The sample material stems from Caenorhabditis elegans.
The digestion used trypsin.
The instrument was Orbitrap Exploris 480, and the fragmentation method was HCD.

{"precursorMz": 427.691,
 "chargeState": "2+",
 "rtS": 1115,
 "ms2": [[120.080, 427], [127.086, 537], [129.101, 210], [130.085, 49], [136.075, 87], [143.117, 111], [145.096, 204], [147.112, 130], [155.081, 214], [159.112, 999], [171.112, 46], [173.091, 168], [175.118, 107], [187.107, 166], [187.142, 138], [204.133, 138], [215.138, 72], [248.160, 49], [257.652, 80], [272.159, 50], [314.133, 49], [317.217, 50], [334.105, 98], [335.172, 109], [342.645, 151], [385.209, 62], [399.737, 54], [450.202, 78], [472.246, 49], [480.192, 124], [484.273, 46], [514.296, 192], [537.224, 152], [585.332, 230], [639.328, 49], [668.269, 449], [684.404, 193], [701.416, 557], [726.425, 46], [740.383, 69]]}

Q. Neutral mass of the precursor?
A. Subtract 1.00728 from the m/z and multiply the result by 2: 853.367 Da.

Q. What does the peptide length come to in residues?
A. Its length is 8 residues.

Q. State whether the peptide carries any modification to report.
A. No, there is none to report.

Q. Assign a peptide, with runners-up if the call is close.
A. {"SVMSDMGK": "secure"}

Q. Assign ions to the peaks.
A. y1-H2O = 129.101; y1-NH3 = 130.085; y1 = 147.112; a2 = 159.112; b2 = 187.107; y2 = 204.133; int MSD = 334.105; y3 = 335.172; y4 = 450.202; y5 = 537.224; y6 = 668.269

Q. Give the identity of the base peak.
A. Ion: a2. m/z: 159.112. Corresponds to the first 2 residues (SV), charge 1+, minus CO.

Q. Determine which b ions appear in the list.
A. b2.

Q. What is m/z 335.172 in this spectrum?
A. m/z 335.172 is assigned as y3, that is, the last 3 residues (MGK), charge 1+.

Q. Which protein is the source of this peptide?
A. Argonaute protein wago-1 (wago-1, Q21770), residues 509 to 516.